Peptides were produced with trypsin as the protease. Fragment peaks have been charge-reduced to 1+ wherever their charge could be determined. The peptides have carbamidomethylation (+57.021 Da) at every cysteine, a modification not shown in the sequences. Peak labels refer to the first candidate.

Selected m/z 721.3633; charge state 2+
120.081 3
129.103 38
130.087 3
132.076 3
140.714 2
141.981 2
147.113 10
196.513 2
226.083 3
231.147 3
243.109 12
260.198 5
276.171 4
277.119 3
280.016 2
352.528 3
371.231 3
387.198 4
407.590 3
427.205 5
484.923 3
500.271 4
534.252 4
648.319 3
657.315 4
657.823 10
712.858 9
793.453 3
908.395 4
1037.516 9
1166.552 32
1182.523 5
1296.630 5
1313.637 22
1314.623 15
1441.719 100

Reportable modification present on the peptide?
None.

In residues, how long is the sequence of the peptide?
It contains 11 residues.

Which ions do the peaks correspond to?
1441.719 -> p; 129.103 -> y1-H2O; 1166.552 -> y9; 1313.637 -> y10; 147.113 -> y1; 712.858 -> p-NH3²⁺; 1037.516 -> y8; 260.198 -> y2; 1182.523 -> b9; 657.315 -> y10²⁺; 276.171 -> b2; 500.271 -> y4-H2O; 387.198 -> b3-H2O; 793.453 -> y6; 120.081 -> Imm-F; 648.319 -> b10²⁺; 130.087 -> y1-NH3; 371.231 -> y3-H2O

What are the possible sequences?
KFEDEFKEELK (prob. 0.99)

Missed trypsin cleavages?
n = 2; after K1 and K7.

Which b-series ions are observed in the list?
b2, b9 and b10.

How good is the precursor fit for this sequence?
By calculation the m/z is 721.3641, which means an error of -1.1 ppm.

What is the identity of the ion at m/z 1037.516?
m/z 1037.516 corresponds to y8, i.e. the last 8 residues (DEFKEELK), charge 1+.